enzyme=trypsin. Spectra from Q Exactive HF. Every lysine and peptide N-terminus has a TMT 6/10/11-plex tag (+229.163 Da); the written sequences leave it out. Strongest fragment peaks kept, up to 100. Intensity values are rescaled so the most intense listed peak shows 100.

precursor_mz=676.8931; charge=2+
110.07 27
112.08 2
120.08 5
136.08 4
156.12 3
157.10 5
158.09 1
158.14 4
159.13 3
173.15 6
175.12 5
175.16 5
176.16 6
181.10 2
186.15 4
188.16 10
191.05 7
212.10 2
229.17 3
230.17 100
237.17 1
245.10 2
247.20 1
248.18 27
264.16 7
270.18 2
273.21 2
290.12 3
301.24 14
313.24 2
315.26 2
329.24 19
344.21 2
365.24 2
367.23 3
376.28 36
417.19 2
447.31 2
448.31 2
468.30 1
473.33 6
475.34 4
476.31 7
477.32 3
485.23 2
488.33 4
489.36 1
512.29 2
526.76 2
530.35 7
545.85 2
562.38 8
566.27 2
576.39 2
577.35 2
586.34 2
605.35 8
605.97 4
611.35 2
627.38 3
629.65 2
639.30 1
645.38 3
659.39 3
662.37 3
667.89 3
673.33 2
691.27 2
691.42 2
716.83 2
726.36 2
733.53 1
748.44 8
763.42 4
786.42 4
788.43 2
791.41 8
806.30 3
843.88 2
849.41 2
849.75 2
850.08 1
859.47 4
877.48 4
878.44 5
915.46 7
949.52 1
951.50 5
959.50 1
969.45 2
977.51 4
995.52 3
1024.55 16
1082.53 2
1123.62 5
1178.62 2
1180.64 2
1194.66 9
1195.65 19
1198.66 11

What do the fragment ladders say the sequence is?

The neutral mass calculated from the precursor m/z 676.8931 and charge 2+ is 1351.772 Da.

Here is the y series, read from the C-terminus and starting from water plus a proton (19.018):
y1 376.28: +357.26 = K(+229.16)
y2 475.34: +99.06 = V
y3 562.38: +87.04 = S
y4 691.42: +129.04 = E
y5 748.44: +57.02 = G
y6 877.48: +129.04 = E
y7 1024.55: +147.07 = F
Delta mass, final y ion to intact peptide (MH+): 328.23 = V with the terminal +229.16

b series, read from the N-terminus, starting from a proton (1.007):
b1 329.24: +328.23 = V with the terminal +229.16
b2 476.31: +147.07 = F
b3 605.35: +129.04 = E
b4 662.37: +57.02 = G
b5 791.41: +129.04 = E
b6 878.44: +87.03 = S
b7 977.51: +99.07 = V
How far from the last b ion to MH+ minus water? 357.26 = K(+229.16)

Peptide matched to the spectrum: VFEGESVK, computed mass 1351.775 Da.

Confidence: firm
Matched peaks:
mz,ion
230.17,cleaved tag
376.28,y1
329.24,b1
1024.55,y7
301.24,a1
605.35,b3
562.38,y3
791.41,b5
748.44,y5
476.31,b2
878.44,b6
120.08,imm(F)
877.48,y6
977.51,b7
475.34,y2
859.47,y6-H2O
763.42,a5
662.37,b4
667.89,parent-H2O++
577.35,a3
691.42,y4
448.31,a2
959.50,b7-H2O
949.52,a7